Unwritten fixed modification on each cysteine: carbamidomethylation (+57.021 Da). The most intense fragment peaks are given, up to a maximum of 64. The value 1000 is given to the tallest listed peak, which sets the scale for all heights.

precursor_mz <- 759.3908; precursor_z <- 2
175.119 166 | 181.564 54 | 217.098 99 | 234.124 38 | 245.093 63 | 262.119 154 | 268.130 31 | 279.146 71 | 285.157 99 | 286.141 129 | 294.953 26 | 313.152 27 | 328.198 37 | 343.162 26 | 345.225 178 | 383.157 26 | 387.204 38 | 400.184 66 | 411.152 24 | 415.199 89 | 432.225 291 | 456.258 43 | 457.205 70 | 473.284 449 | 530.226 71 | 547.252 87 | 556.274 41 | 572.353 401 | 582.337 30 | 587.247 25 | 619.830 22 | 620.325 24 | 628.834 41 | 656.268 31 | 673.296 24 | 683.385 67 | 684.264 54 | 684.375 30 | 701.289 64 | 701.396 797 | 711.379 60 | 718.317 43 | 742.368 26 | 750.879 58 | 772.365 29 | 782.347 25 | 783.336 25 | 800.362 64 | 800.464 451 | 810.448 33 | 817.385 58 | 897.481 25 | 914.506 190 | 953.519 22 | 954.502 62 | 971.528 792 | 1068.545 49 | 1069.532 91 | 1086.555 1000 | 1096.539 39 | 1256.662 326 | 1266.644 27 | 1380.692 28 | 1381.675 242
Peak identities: y1 at 175.12, y2 at 345.23, y3 at 473.28, y4 at 572.35, y5 at 701.40, y6 at 800.46, y7 at 914.51, y8 at 971.53, y9 at 1086.56, y10 at 1256.66, y10²⁺ at 628.83, b2 at 262.12, b3 at 432.23, b4 at 547.25, b6 at 718.32, b7 at 817.39, y2-NH3 at 328.20, y3-NH3 at 456.26, y5-H2O at 683.39, y5-NH3 at 684.38, y7-NH3 at 897.48, y8-H2O at 953.52, y8-NH3 at 954.50, y9-H2O at 1068.55, y9-NH3 at 1069.53, y10-H2O²⁺ at 619.83, y10-NH3²⁺ at 620.33, b2-NH3 at 245.09, b3-NH3 at 415.20, b4-NH3 at 530.23, b5-NH3 at 587.25, b6-NH3 at 701.29, b7-NH3 at 800.36, a2 at 234.12, prec-NH3²⁺ at 750.88, internal-NK(ac) at 285.16, internal-K(ac)D at 286.14, internal-K(ac)DG at 343.16, internal-NK(ac)D at 400.18, internal-NK(ac)DG at 457.21
First choice: FNK(ac)DGNVEVQK(ac)R
ID confidence: probable, 90%
PTMs: acetylation on K3 and acetylation on K11
Elemental formula: C65H104N20O22
Calculated monoisotopic mass: 1516.7634 Da
Bonds covered: 10 of 11
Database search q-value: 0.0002
Protein: Glutathione reductase (GLR1, P41921)
Location: 141-152
Residues whose order the peaks leave open: F1-N2

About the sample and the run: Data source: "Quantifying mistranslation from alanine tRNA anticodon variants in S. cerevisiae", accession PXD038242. The biological source of the sample is Saccharomyces cerevisiae. Recorded for this sample: material: cells; medium: medium lacking leucine and uracil. Protein cleavage by trypsin. Measured on Orbitrap Eclipse (HCD).